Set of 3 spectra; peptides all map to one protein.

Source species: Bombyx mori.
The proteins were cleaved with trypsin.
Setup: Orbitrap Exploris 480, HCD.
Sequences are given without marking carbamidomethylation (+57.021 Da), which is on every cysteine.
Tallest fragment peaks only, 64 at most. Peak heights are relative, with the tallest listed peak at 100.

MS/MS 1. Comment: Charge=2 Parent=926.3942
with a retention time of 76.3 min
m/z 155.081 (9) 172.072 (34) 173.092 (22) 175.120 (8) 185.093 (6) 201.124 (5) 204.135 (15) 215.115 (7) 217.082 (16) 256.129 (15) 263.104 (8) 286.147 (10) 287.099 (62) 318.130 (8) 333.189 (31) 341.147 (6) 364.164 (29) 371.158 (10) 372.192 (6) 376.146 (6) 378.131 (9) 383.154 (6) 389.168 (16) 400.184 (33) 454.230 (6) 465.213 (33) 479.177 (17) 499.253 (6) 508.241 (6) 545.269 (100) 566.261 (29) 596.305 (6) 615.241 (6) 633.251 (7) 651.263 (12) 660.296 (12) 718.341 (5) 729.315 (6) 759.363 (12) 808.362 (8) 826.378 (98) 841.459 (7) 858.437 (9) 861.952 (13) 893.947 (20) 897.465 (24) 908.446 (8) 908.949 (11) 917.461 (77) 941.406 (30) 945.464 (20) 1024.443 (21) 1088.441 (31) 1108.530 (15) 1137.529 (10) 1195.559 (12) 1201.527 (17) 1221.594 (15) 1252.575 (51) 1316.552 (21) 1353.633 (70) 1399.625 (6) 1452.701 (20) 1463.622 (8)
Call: ATTDFDIM[+15.9949]DPYTTCGK [confident, 99%]
Assigned peaks: y2 at 204.135, y3 at 364.164, y4 at 465.213, y5 at 566.261, y7 at 826.378, y8 at 941.406, y9 at 1088.441, y10 at 1201.527, y11 at 1316.552, y12 at 1463.622, b2 at 173.092, b4 at 389.168, b6 at 651.263, y7-H2O at 808.362, y9-CH4SO at 1024.443, y10-CH4SO at 1137.529, y12-CH4SO at 1399.625, b2-H2O at 155.081, b3-H2O at 256.129, b4-H2O at 371.158, b6-H2O at 633.251, int(TTD) at 318.130, int(DFD) at 378.131, int(TDFD) at 479.177
Apparently also in the isolation window: NGDLVTGSYSVVDPDGTR (2+, m/z 926.44): b2 at 172.072, y1 at 175.120, b3 at 287.099, y3 at 333.189, b4 at 400.184, b5 at 499.253, y5 at 545.269, y6 at 660.296, y7 at 759.363, y8 at 858.437, y9 at 945.464, y10 at 1108.530, y11 at 1195.559, y12 at 1252.575, y13 at 1353.633, y14 at 1452.701

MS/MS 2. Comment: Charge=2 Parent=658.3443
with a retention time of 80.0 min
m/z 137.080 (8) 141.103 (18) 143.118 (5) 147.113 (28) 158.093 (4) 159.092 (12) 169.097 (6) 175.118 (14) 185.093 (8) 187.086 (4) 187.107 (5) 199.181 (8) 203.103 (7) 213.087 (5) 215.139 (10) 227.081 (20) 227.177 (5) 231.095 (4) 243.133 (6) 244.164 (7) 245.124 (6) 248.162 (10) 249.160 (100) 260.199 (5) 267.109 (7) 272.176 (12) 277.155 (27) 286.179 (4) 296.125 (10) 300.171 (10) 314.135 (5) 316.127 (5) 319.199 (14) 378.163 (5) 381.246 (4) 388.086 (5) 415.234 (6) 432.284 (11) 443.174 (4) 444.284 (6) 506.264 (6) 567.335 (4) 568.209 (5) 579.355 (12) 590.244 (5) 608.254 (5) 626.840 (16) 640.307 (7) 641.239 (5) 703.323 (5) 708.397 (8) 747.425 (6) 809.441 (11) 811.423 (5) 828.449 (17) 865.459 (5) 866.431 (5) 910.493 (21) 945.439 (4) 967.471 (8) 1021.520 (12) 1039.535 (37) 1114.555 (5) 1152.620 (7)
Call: YLETTEFLATK [confident, 99%]
Assigned peaks: y1 at 147.113, y2 at 248.162, y3 at 319.199, y4 at 432.284, y5 at 579.355, y6 at 708.397, y7 at 809.441, y8 at 910.493, y9 at 1039.535, y10 at 1152.620, b2 at 277.155, y9-H2O at 1021.520, a2 at 249.160, int(TT-H2O) at 185.093, int(TT) at 203.103, int(LE-CO) at 215.139, int(LE) at 243.133, int(LAT) at 286.179

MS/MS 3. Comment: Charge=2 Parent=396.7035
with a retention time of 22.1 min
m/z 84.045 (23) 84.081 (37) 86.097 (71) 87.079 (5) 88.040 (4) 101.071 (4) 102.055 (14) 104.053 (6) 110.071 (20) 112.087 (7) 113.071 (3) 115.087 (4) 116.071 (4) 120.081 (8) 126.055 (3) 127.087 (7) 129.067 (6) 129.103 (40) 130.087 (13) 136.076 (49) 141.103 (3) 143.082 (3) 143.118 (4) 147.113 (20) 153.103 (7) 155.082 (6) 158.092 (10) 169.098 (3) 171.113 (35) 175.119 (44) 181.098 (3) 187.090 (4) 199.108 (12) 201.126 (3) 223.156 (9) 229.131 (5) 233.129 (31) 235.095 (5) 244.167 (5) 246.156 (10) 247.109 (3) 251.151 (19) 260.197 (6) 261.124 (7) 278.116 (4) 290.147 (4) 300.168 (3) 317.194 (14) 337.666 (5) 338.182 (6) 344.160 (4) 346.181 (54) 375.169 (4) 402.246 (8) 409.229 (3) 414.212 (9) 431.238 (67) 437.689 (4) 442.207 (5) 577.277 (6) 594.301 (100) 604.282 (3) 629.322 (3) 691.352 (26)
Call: TPYNAAR [confident, 99%]
Assigned peaks: y1 at 175.119, y2 at 246.156, y3 at 317.194, y4 at 431.238, y5 at 594.301, y6 at 691.352, y6^2+ at 346.181, b2 at 199.108, y1-NH3 at 158.092, y2-NH3 at 229.131, y3-NH3 at 300.168, y4-NH3 at 414.212, y5-NH3 at 577.277, y6-NH3^2+ at 337.666, b2-H2O at 181.098, b3-H2O at 344.160, a2 at 171.113, int(AA-CO) at 115.087, int(AA) at 143.082, int(PY-CO) at 233.129, int(PY) at 261.124, int(YN) at 278.116, int(PYN) at 375.169, immonium R-NH3 at 112.087, immonium Y at 136.076

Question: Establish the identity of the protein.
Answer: Multiple inositol polyphosphate phosphatase 1 (A0A8R2AR02).

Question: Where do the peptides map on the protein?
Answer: TPYNAAR (37-43), ATTDFDIMDPYTTCGK (187-202), YLETTEFLATK (220-230).

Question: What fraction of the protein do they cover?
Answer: 8% of the sequence (34 out of 436 residues).